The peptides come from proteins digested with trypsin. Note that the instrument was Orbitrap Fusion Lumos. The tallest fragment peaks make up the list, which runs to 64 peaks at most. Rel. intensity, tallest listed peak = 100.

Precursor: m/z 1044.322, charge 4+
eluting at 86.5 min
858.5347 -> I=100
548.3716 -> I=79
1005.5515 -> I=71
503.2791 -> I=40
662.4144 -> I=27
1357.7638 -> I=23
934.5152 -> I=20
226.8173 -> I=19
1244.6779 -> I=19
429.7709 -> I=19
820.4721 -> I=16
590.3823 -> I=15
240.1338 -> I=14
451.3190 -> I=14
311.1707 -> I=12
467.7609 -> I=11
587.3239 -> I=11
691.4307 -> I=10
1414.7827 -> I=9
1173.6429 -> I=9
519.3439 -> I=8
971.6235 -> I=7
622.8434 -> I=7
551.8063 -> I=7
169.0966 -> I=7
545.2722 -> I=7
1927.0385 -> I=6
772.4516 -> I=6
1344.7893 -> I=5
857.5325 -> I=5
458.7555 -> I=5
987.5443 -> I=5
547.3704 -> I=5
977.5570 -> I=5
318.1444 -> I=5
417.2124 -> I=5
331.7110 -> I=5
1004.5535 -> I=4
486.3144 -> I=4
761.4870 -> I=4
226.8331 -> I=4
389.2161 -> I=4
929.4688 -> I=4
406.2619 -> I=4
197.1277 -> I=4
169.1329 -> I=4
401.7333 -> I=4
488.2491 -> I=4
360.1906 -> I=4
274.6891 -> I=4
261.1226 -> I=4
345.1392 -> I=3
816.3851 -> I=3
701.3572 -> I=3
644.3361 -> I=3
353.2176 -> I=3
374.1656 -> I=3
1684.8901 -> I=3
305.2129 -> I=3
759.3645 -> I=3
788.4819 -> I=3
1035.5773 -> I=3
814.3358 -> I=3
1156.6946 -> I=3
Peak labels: AP internal at 169.0966; PV-28 internal at 169.1329; PV internal at 197.1277; APA internal at 240.1338; PY internal at 261.1226; y2^2 at 274.6891; whole tag at 305.2129; PVN internal at 311.1707; GPY internal at 318.1444; y3^2 at 331.7110; TEN internal at 345.1392; PAAI internal at 353.2176; PYV internal at 360.1906; TSGQ internal at 374.1656; b1 at 406.2619; GPYV internal at 417.2124; y5^2 at 429.7709; y1 at 451.3190; y6^2 at 486.3144; PYVQ internal at 488.2491; b2 at 519.3439; PYVQG internal at 545.2722; y2 at 548.3716; b3 at 590.3823; PYVQGV internal at 644.3361; y3 at 662.4144; b4 at 691.4307; y4 at 761.4870; b5 at 820.4721; y5 at 858.5347; b6 at 934.5152; y6 at 971.6235; a7 at 977.5570; b7-18 at 987.5443; b7 at 1005.5515; y8 at 1156.6946; b9 at 1173.6429; b10 at 1244.6779; y10 at 1344.7893; b11 at 1357.7638; b12 at 1414.7827
Potential peptides:
1. [+304.2071]-TIATENAPAAIGPYVQGVDLGNM[+15.9949]IITSGQIPVNPK[+304.2071] | very high, 99%
Chemical formula: C173[13C]14H307N43[15N]4O57S | Monoisotopic mass: 4173.2641 Da | Matched intensity: 77% | Backbone bonds with an ion: 19 of 34